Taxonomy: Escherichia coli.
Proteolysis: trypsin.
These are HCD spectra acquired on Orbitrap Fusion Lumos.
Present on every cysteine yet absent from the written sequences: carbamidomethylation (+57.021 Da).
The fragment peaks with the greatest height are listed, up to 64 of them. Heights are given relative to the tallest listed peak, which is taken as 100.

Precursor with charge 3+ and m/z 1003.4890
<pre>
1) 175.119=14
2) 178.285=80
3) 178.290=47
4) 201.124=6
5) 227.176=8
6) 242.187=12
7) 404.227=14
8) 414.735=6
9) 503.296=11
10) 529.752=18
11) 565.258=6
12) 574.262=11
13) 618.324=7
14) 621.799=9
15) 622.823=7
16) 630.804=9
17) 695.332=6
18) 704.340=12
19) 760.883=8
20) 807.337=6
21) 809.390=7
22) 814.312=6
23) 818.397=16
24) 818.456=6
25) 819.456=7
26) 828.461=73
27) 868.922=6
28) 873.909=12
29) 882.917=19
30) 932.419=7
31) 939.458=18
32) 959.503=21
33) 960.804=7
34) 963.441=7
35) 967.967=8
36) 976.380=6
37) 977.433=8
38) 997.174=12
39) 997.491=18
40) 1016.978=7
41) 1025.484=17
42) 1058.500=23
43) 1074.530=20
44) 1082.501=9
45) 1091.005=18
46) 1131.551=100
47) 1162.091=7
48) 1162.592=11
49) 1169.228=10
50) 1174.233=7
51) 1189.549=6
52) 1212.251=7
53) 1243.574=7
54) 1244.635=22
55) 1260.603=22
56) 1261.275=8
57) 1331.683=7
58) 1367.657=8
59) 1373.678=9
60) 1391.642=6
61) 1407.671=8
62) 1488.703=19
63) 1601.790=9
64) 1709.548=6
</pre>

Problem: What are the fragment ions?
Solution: y1 (175.119), y3 (404.227), y7++ (414.735), y4 (503.296), b11-H2O++ (565.258), b11++ (574.262), y5 (618.324), b12-H2O++ (621.799), y11++ (622.823), b12++ (630.804), b13-H2O++ (695.332), b13++ (704.340), b14++ (760.883), b15-H2O++ (809.390), b15++ (818.397), y7 (828.461), b16-H2O++ (873.909), b16++ (882.917), b8 (932.419), b17++ (939.458), y8 (959.503), y26+++ (960.804), b18++ (967.967), precursor-H2O+++ (997.491), b19-NH3++ (1016.978), b19++ (1025.484), y9 (1074.530), b20-NH3++ (1082.501), b20++ (1091.005), y10 (1131.551), b12-NH3 (1243.574), y11 (1244.635), b12 (1260.603), y12 (1373.678), b13 (1407.671), y13 (1488.703), y14 (1601.790)

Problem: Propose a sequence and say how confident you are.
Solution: {"QGRFEQADGGTLFLDEIGDMPLDVQTR": "firm"}